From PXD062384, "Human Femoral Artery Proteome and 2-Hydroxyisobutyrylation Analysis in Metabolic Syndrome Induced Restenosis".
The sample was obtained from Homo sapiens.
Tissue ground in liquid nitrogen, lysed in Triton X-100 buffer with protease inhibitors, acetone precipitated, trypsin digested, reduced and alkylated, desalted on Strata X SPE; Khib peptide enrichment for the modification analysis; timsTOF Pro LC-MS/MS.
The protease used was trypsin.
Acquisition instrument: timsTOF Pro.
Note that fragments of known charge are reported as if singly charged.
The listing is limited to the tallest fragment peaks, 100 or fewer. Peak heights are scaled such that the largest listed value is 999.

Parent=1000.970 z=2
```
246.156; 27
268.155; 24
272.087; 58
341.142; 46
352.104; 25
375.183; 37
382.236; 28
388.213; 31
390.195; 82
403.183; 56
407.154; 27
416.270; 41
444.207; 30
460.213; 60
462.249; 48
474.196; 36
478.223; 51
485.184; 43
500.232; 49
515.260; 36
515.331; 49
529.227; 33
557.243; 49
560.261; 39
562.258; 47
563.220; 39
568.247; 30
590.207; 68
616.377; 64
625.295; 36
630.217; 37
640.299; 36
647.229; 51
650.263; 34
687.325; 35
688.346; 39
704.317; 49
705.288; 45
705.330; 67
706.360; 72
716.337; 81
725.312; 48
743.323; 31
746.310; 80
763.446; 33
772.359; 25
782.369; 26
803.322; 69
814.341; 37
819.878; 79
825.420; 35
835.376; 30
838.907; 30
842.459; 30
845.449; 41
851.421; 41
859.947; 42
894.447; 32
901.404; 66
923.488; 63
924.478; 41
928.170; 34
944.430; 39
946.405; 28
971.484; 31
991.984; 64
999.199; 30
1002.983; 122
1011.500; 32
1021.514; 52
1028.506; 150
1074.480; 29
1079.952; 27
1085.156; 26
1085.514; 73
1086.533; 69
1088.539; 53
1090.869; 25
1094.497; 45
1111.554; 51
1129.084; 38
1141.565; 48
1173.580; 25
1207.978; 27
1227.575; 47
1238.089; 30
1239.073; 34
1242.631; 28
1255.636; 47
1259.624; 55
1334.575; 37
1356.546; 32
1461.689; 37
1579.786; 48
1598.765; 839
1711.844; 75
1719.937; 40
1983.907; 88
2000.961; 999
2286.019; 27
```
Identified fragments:
515.331 y4
616.377 y5 +T
763.446 y6 +F
923.488 y7 +C[Carbamidomethyl]
1111.554 y9 +ST
1598.765 y14
1711.844 y15 +L
403.183 b4
500.232 b5 +P
743.323 b8 +GGE
272.087 b3-H2O
725.312 b8-H2O
991.984 prec-H2O^2+
Top hit: SSDLPGGEFSTC[Carbamidomethyl]FTVLQR
Certainty: very high
Also possible: nothing close
PTMs: carbamidomethylation on C12
Formula: C86H133N23O30S
Calculated mass: 1999.9309 Da
Share of listed intensity explained: 24%
Bonds covered: 9 of 17
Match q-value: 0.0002
Protein match: 2'-5'-oligoadenylate synthase 2 (OAS2, P29728)
Protein positions: 512-529
Organism: Homo sapiens